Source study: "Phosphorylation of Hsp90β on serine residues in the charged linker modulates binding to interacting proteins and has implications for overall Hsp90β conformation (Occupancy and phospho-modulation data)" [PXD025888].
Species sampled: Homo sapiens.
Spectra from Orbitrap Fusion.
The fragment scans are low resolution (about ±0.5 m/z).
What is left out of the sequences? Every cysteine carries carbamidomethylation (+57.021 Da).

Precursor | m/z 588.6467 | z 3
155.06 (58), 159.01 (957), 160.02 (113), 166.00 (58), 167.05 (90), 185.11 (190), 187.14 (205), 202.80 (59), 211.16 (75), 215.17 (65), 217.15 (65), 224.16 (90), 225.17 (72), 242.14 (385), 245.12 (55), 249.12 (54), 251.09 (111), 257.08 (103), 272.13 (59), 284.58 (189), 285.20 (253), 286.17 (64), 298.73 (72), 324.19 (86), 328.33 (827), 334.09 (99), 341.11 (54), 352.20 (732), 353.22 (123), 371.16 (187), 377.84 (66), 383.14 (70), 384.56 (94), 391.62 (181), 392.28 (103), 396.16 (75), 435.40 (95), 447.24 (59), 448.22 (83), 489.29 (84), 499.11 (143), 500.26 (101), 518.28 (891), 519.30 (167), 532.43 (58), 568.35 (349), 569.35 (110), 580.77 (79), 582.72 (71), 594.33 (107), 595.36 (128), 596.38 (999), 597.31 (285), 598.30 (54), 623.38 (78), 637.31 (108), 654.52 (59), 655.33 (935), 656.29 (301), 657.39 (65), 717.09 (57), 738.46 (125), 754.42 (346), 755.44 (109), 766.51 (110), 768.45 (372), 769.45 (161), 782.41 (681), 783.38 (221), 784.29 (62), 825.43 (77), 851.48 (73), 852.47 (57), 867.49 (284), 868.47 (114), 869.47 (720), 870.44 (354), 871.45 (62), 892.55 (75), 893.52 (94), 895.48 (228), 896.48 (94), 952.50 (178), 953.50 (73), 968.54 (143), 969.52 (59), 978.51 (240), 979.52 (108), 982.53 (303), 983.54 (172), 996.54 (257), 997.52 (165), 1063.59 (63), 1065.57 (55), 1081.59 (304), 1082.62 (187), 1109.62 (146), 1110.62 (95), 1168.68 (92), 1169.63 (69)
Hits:
#1 R[+10.0083]GQPFWLTLHFEGR[+10.0083] (99%)
Mods: a heavy SILAC label on R1 and a heavy SILAC label on R14 | Formula: C70[13C]12H118N16[15N]8O19 | Explained intensity: 69% | Protein: Protein-glutamine gamma-glutamyltransferase 2 (TGM2, P21980) | Protein positions: 35-48 | Protein's organism: Homo sapiens | Neutral mass: 1762.918 Da
Fragment ions: immonium W = 159.01, y1 = 185.11, b2 = 224.16, y2 = 242.14, b5 2+ = 298.73, a3 = 324.19, y5 2+ or y8 3+ = 328.33, b3 = 352.20, y3 = 371.16, b6 2+ = 391.62, y7 2+ = 435.40, b7 2+ = 448.22, b8 2+ = 499.11, y4 = 518.28, y4 isotope = 519.30, a5 = 568.35, b5 = 596.38, b5 isotope = 597.31, y5-H2O = 637.31, y5 = 655.33, y5 isotope = 656.29, a6 = 754.42, y6 = 768.45, y6 isotope = 769.45, b6 = 782.41, b6 isotope = 783.38, y7-H2O = 851.48, y7 = 869.47, y7 isotope = 870.44, b7 = 895.48, b7 isotope = 896.48, b8-H2O = 978.51, b8-H2O isotope = 979.52, y8 = 982.53, y8 isotope = 983.54, b8 = 996.54, b8 isotope = 997.52, b9 = 1109.62, b9 isotope = 1110.62, y9 = 1168.68, y9 isotope = 1169.63